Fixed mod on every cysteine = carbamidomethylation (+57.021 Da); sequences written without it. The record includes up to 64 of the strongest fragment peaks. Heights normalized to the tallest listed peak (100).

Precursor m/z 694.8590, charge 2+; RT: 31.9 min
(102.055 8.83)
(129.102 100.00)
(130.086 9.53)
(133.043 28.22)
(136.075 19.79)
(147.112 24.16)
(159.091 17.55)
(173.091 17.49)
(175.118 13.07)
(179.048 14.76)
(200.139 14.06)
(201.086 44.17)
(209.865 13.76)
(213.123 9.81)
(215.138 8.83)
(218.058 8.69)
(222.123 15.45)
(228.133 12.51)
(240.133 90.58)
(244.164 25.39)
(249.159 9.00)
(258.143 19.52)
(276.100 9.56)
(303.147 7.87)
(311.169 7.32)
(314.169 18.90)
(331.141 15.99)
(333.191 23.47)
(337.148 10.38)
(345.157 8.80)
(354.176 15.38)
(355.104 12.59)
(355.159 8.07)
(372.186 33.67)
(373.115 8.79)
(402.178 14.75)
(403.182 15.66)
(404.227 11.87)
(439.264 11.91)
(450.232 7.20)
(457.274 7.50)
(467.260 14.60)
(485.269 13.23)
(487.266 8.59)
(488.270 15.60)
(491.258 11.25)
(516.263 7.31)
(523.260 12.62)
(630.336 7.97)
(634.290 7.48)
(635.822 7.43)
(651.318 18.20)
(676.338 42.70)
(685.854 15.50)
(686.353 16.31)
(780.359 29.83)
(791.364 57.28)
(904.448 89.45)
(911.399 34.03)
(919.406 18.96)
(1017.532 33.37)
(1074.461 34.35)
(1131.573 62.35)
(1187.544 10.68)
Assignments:
y1 +K: 147.112
y2 +W: 333.191
y3 +A: 404.227
y4 +S: 491.258
y6 +GQ: 676.338
y7 +D: 791.364
y8 +L: 904.448
y9 +I: 1017.532
y10 +N: 1131.573
y11^2 +K: 630.336
b2 +EK: 258.143
b3 +N: 372.186
b4 +I: 485.269
y1-18: 129.102
y1-17: 130.086
b2-18: 240.133
b3-18: 354.176
b3-17: 355.159
b4-18: 467.260
a1: 102.055
a4: 457.274
parent-18^2: 685.854
internal NI-28: 200.139
internal NI: 228.133
immonium W: 159.091
parent-18^2 iso1: 686.353
Plausible peptides:
1. EKNILDGQSAWK	99%
PTMs: none
Elemental formula: C61H97N17O20
Calculated mass: 1387.7096 Da
Precursor mass error: -4.4 ppm
From protein: Major antigen-like (LOC116302485, A0A6P8ILG1)
Protein positions: 2093-2104
Order not fixed by the main ion series: G7-Q8

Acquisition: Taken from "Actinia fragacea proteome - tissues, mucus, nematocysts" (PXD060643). Sample species: Actinia fragacea. Conditions of this sample: extract: SDT buffer protein extract, trypsin digest. Protease: trypsin. Measured on Q Exactive HF (HCD).